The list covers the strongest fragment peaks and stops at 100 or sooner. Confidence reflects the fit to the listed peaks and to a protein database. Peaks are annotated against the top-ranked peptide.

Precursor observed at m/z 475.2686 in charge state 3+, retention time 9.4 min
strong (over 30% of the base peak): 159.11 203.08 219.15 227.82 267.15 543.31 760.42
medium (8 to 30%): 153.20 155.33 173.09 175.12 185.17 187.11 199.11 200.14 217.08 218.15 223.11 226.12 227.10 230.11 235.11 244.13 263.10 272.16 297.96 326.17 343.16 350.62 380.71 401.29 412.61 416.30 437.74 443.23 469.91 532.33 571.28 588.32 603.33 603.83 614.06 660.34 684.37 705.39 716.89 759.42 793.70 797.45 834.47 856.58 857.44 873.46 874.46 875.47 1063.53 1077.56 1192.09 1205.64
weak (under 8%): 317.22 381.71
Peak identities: y(2) (218.15), y(5) (571.28), y(6) (684.37), y(7) (797.45), b(2) (187.11), b(4) (443.23), b(11)²⁺ (603.83), y(2)-H2O (200.14), a(2) (159.11)
Rank 1: VSQQIALLSEHAK
Certainty: almost certain, 99%
Modified residues: none; Formula: C62H106N18O20; Monoisotopic mass: 1422.7831 Da; Bond coverage: 6 of 12; Neutral mass: 1422.784 Da; Stretches of unproven order: V1-S2, I5-A6, S9-H11, A12-K13
Probable second peptide in the scan: VFFDTNKSNIKDQYKPEVAK, charge 5, m/z 475.05; its peaks: y(3) (317.22), y(5) (543.31), y(7) (834.47), y(9) (1077.56)

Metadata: Enzyme used for proteolysis: trypsin. Which instrument? Orbitrap Exploris 240.